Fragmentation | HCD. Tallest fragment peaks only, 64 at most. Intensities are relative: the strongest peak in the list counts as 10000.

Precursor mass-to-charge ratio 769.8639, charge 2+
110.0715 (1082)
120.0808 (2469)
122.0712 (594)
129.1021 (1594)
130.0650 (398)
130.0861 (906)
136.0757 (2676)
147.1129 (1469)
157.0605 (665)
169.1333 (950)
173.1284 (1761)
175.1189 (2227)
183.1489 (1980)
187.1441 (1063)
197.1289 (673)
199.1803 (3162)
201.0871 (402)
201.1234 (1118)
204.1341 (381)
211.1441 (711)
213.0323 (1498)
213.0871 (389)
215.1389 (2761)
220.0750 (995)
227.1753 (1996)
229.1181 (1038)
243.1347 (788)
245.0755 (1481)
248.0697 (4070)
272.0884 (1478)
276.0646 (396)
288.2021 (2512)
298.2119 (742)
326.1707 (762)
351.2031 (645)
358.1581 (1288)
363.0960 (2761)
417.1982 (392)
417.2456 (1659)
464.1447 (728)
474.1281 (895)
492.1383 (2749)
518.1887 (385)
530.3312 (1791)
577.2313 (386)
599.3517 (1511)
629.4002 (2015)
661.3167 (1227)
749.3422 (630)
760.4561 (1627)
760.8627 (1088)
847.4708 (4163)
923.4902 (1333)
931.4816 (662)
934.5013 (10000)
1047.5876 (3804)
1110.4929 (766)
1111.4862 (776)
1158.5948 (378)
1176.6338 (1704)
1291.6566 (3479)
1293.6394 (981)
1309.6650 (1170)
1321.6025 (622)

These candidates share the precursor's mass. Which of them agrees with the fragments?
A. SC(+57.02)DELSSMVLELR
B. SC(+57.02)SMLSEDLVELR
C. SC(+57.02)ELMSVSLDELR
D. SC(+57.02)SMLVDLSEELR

Answer: A

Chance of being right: 0.99
Fragment annotation:
int LS-CO: 173.1284
y1: 175.1189
int LS: 201.1234
int EL-CO: 215.1389
a2: 220.0750
int EL: 243.1347
int DE: 245.0755
b2: 248.0697
int C(+57.02)D: 276.0646
y2: 288.2021
int DEL: 358.1581
b3: 363.0960
int ELSS: 417.1982
y3: 417.2456
a4: 464.1447
b4-H2O: 474.1281
b4: 492.1383
int C(+57.02)DEL: 518.1887
y4: 530.3312
y5: 629.4002
precursor-H2O^2+: 760.8627
y7: 847.4708
y8: 934.5013
y9: 1047.5876
y10: 1176.6338
y11: 1291.6566